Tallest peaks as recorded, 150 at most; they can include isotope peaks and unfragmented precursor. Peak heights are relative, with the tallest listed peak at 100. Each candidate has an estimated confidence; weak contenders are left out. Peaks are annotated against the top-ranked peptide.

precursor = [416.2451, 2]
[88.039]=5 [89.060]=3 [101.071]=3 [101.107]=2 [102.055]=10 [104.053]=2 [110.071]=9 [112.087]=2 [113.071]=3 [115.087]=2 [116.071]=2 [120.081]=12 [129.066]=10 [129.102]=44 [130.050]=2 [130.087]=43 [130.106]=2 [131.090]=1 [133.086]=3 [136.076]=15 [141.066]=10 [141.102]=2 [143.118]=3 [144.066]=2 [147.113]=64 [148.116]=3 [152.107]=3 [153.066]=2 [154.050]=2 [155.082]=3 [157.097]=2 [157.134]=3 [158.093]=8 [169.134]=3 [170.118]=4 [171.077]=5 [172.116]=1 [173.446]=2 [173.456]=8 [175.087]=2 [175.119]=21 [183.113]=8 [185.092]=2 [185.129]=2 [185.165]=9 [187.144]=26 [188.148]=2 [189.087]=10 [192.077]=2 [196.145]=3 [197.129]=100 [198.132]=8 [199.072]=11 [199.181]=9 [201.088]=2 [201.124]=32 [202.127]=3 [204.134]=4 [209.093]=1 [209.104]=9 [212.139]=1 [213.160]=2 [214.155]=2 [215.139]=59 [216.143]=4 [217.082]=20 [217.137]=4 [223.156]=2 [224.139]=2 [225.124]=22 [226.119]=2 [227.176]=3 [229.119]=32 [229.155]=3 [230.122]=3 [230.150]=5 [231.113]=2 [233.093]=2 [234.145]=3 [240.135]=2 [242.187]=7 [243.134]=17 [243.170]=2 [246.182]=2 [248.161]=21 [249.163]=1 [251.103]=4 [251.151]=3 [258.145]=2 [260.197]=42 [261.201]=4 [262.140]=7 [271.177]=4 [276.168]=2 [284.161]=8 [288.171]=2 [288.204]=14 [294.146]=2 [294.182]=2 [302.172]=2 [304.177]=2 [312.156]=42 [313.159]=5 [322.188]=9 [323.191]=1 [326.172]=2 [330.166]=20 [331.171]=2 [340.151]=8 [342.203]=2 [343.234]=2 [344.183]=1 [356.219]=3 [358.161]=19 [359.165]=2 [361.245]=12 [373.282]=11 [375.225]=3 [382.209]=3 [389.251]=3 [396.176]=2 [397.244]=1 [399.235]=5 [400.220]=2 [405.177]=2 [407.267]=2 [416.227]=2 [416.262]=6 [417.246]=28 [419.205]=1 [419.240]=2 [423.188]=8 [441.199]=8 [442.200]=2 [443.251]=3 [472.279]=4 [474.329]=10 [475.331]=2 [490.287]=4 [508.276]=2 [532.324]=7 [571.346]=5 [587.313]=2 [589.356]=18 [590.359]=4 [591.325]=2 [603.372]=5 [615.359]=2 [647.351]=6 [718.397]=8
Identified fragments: 147.113 (y1), 129.102 (y1-H2O), 130.087 (y1-NH3), 260.197 (y2), 201.124 (a2), 229.119 (b2), 361.245 (y3), 102.055 (imm(E)), 718.397 (y6), 242.187 (y2-H2O), 88.039 (imm(D)), 603.372 (y5), 490.287 (y4), 472.279 (y4-H2O), 261.201 (y2 isotope), 202.127 (a2 isotope), 148.116 (y1 isotope), 230.122 (b2 isotope), 101.107 (imm(K)), 342.203 (b3), 326.172 (int(IET-H2O)), 243.170 (y2-NH3), 130.106 (y1-H2O isotope), 343.234 (y3-H2O), 344.183 (int(IET)), 131.090 (y1-NH3 isotope)
Candidates:
1. IDIETIK	0.35
2. IDLETIK	0.35
3. IDLETLK	0.15
4. LDIETLK	0.05
These differ only by I and L, which have the same mass.
Looks chimeric with: ELDTLLK [z=2] - 243.134 (b2), 358.161 (b3), 373.282 (y3), 474.329 (y4), 589.356 (y5)

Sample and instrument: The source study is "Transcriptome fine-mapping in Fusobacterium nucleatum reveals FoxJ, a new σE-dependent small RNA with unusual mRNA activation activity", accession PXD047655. Sampled organism(s): Fusobacterium nucleatum subsp. nucleatum ATCC 23726. Cleaved with trypsin. Acquisition: HCD on Orbitrap Fusion.